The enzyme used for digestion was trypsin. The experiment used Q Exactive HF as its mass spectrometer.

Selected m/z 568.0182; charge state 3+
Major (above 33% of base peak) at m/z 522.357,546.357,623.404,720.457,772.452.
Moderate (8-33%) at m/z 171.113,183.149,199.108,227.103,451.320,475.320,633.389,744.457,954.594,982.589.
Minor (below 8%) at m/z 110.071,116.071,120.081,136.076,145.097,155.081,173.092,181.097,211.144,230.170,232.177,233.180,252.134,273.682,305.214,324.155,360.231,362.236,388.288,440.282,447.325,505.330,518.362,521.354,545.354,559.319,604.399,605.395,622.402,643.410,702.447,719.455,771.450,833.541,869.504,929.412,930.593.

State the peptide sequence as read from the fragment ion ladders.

Precursor (3+) at m/z 568.0182: neutral mass 1701.033 Da.

y ladder, starting at 19.018 for water plus a proton, read from the C-terminus:
y1 451.320: +432.302 = K(+304.21)
y2 522.357: +71.037 = A
y3 623.404: +101.047 = T
y4 720.457: +97.053 = P
y5 833.541: +113.084 = L/I
y6 930.593: +97.052 = P
From the final y ion to the whole peptide (MH+): 771.45 = a gap of unknown composition

The b series is read from the N-terminus and starts from a proton (1.007):
b1 362.236: +361.229 = G with the terminal +304.21
b2 475.320: +113.084 = L/I
b3 546.357: +71.037 = A
b4 643.410: +97.053 = P
b5 772.452: +129.042 = E
b6 869.504: +97.052 = P
b7 982.589: +113.085 = L/I

The peptide that matches is (+304.21)-GLAPEPLPTAK(+304.21), with a calculated mass of 1701.032 Da. Caveat: nothing in these steps tells L from I.

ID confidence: very strong
Marked peaks: y1 451.320 | y2 522.357 | y3 623.404 | y4 720.457 | y5 833.541 | y6 930.593 | b1 362.236 | b2 475.320 | b3 546.357 | b4 643.410 | b5 772.452 | b6 869.504 | b7 982.589 | y2-NH3 505.330 | y3-H2O 605.395 | y4-H2O 702.447 | a2 447.325 | a3 518.362 | a5 744.457 | a7 954.594 | internal TA-CO 145.097 | internal TA-H2O 155.081 | internal PT-CO 171.113 | internal TA 173.092 | internal PT-H2O 181.097 | internal PL-CO 183.149 | internal PT 199.108 | internal PL 211.144 | internal PE 227.103 | internal PEP 324.155 | intact tag 305.214